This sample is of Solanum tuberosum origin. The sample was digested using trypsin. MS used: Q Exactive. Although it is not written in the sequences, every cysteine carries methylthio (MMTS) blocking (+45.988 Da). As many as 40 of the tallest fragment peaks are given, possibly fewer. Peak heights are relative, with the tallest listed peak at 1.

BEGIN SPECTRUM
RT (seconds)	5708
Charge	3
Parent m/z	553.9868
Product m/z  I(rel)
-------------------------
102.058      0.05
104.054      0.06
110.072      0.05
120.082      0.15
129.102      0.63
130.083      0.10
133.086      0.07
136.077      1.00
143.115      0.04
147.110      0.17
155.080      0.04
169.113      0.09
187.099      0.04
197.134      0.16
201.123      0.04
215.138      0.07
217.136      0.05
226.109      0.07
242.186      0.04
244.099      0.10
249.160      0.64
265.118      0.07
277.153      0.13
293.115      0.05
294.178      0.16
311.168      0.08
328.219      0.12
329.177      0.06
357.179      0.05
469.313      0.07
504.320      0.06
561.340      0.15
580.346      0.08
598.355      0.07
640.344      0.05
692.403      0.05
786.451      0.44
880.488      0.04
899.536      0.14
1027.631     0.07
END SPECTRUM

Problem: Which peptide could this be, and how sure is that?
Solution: LYEGGIKLPQGPLFK (confidence 90%); LYEGGIKLPQGPFLK (confidence 10%)
More than one sequence is compatible with the scan.

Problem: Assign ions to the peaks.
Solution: 294.178 y_2+, 504.320 y_4+, 561.340 y_5+, 786.451 y_7+, 899.536 y_8+, 1027.631 y_9+, 692.403 y_13++, 277.153 b_2+, 129.102 y_1-H2O+, 249.160 a_2+, 155.080 GP internal, 242.186 IK internal, 265.118 YE-CO internal, 293.115 YE internal, 357.179 EGGI internal, 640.344 PQGPLF internal, 120.082 immonium F, 136.077 immonium Y

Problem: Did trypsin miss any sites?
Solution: Number missed: 1, directly after K7.

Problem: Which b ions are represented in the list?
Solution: b2.

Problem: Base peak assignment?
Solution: That's immonium Y at m/z 136.077, in other words the immonium ion of tyrosine.

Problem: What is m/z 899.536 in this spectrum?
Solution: The ion y_8+ accounts for m/z 899.536: the last 8 residues (LPQGPLFK), charge 1+.